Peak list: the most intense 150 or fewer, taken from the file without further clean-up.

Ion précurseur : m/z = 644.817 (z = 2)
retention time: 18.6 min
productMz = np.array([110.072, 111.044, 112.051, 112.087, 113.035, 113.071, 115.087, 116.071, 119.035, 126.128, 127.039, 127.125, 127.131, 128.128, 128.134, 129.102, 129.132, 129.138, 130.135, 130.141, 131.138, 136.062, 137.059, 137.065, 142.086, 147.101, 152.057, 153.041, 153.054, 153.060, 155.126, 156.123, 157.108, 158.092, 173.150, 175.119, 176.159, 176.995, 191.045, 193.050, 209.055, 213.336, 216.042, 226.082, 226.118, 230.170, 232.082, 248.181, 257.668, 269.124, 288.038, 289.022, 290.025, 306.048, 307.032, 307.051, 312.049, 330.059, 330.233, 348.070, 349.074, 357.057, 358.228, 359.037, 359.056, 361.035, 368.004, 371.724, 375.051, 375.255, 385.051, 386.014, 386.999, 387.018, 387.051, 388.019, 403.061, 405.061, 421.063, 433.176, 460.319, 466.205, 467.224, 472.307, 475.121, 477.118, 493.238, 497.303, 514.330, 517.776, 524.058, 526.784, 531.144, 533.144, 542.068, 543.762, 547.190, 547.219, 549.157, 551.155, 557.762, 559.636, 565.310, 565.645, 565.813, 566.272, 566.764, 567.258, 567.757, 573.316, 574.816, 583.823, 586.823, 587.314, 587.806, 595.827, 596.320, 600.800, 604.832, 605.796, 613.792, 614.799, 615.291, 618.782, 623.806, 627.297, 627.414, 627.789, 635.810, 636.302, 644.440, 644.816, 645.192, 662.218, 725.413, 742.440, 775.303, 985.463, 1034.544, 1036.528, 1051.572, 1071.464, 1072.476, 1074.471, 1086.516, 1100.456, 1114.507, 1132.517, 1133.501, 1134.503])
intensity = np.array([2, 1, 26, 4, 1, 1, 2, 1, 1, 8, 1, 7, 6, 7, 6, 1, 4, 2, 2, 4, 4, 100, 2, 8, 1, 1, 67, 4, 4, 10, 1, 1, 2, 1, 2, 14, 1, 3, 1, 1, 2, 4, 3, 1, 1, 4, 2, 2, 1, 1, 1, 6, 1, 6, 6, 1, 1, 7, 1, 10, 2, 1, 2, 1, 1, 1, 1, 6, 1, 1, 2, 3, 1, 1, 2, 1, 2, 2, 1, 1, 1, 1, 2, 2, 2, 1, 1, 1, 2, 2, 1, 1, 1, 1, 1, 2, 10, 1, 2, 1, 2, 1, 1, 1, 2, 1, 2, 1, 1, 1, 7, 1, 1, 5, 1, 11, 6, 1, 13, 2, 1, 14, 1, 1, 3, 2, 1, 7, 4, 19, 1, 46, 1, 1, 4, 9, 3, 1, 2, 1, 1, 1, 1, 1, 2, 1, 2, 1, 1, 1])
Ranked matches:
1. [+229.1629]-QRLDY[+79.9663]ER | near certain
Elemental formula: C49[13C]4H87N15[15N]O19P; Share of listed intensity explained: 32%; Cleavages seen: 6 of 6; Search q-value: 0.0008; Neutral mass: 1287.619 Da
What each peak is:
  112.087 immonium R-NH3
  126.128 reporter ion
  127.125 reporter ion
  127.131 reporter ion
  128.128 reporter ion
  128.134 reporter ion
  129.132 reporter ion
  129.138 reporter ion
  130.135 reporter ion
  130.141 reporter ion
  131.138 reporter ion
  157.108 y1-H2O
  158.092 y1-NH3
  175.119 y1
  216.042 immonium Y(ph)
  230.170 whole tag
  330.233 a1
  358.228 b1
  371.724 b4^2
  466.205 y6^2
  493.238 b5^2
  497.303 b2-NH3
  514.330 b2
  547.190 y3
  557.762 b6^2
  595.827 precursor-H3PO4^2
  627.414 b3
  635.810 precursor-H2O^2
  636.302 precursor-NH3^2
  644.816 precursor^2
  662.218 y4
  725.413 b4-NH3
  742.440 b4
  775.303 y5
  985.463 b5
  1086.516 a6
  1114.507 b6

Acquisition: The biological source of the sample is Homo sapiens. The proteins were cleaved with trypsin. Fragmentation by HCD.